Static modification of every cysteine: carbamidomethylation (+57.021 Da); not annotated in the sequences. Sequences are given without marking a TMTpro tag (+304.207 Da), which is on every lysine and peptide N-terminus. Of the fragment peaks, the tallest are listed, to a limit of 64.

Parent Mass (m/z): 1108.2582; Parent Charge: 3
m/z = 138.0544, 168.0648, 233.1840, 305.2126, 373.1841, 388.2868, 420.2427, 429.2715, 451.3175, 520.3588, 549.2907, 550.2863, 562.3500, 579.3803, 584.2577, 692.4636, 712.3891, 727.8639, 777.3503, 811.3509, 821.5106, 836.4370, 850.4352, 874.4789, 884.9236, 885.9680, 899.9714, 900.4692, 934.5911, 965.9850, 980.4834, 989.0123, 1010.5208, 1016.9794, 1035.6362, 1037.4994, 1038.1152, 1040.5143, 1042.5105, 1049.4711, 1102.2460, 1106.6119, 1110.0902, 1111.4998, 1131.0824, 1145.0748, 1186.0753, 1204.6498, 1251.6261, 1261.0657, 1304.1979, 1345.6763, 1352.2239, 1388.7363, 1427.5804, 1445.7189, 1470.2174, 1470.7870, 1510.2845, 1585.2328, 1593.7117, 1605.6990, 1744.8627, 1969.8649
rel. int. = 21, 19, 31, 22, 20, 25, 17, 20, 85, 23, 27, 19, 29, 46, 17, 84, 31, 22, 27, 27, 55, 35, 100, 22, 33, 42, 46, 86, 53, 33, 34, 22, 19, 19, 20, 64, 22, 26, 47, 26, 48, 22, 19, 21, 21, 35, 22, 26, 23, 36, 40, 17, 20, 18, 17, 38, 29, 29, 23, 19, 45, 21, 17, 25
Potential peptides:
1) DEAPYKEEEVCDTLTIELQK (0.99)
Modifications: only the fixed ones
Molecular formula: C127[13C]21H239N27[15N]6O49S
Calculated monoisotopic mass: 3321.7472 Da
Mass error: +1.7 ppm
Matched intensity: 44%
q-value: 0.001
From protein: Multiple PDZ domain protein (MPDZ, O75970)
Observed mass: 3321.753 Da
Assignments:
  451.3175 y1
  579.3803 y2
  692.4636 y3
  821.5106 y4
  934.5911 y5
  1035.6362 y6
  1352.2239 y17 2+
  420.2427 b1
  549.2907 b2
  850.4352 b9 2+
  899.9714 b10 2+
  1037.4994 b12 2+
  1251.6261 b16 2+
  562.3500 y2-NH3
  712.3891 b7-H2O 2+
  1186.0753 b15-H2O 2+
  1102.2460 prec-H2O 3+
  429.2715 int TLTI
  305.2126 whole tag
  900.4692 b10 2+ isotope

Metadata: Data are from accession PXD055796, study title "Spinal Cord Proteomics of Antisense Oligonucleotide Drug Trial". The sample was obtained from Homo sapiens. Experimental condition: run type: fraction series; material: spinal cord tissue; extract: high-pH reversed-phase peptide fraction; fraction: 56. Proteolytic enzyme: trypsin. Acquired on Orbitrap Astral with HCD.